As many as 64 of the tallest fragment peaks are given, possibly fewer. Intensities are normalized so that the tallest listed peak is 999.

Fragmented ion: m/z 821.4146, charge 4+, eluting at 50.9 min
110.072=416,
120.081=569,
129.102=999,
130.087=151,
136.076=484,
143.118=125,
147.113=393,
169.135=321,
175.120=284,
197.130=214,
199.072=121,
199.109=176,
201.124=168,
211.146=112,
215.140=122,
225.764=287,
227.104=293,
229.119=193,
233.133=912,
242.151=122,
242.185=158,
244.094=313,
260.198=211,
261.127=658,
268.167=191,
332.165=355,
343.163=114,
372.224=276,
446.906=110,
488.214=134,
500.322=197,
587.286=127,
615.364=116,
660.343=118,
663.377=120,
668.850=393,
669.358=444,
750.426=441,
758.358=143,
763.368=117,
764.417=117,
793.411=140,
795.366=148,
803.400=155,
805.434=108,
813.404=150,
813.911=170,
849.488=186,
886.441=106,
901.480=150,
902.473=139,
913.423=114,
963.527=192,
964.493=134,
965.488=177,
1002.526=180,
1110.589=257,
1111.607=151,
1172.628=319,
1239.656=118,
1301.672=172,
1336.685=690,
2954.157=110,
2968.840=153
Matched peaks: 147.113 (y1 +K) | 372.224 (y3 +PQ) | 500.322 (y4 +K) | 663.377 (y5 +Y) | 750.426 (y6 +S) | 849.488 (y7 +V) | 963.527 (y8 +N) | 1110.589 (y9 +F) | 1239.656 (y10 +E) | 1336.685 (y11 +P) | 668.850 (y11(2+)) | 965.488 (y25(3+)) | 261.127 (b2 +M(ox)L) | 332.165 (b3 +A) | 615.364 (b6 +GLL) | 129.102 (y1-18) | 130.087 (y1-17) | 242.151 (y4-17(2+)) | 660.343 (y11-17(2+)) | 197.130 (b2-64) | 268.167 (b3-64) | 233.133 (a2) | 199.109 (internal PE-28) | 201.124 (internal EV-28) | 211.146 (internal IP) | 227.104 (internal PE) | 229.119 (internal EV) | 242.185 (internal LK) | 488.214 (internal PEFN) | 587.286 (internal PEFNV) | 120.081 (imm(F)) | 136.076 (imm(Y)) | 669.358 (y11(2+)+i)
Peptide: M(ox)LAGLLKPDTM(ox)EGSEVEIPEFNVSYKPQK, 0.99
Modified residues: oxidation on M1 and oxidation on M11
Monoisotopic mass: 3281.6200 Da
Mass error: +2.8 ppm
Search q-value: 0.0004
Source protein: 68 kDa protein HP68 (A0A3B6JII0)
Residues: 392-420
Precursor neutral mass: 3281.629 Da

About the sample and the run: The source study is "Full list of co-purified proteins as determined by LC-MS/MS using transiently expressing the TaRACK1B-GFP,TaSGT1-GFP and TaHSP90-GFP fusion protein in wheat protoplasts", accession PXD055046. The sample was obtained from Triticum aestivum. Experimental condition: material: protoplasts; genotype: transient expression of TaSGT1-GFP; treatment: bait TaSGT1-GFP; time: 16 h after transfection; extract: immunoprecipitation eluate. Proteolysis was carried out with trypsin. The experiment used HCD for fragmentation.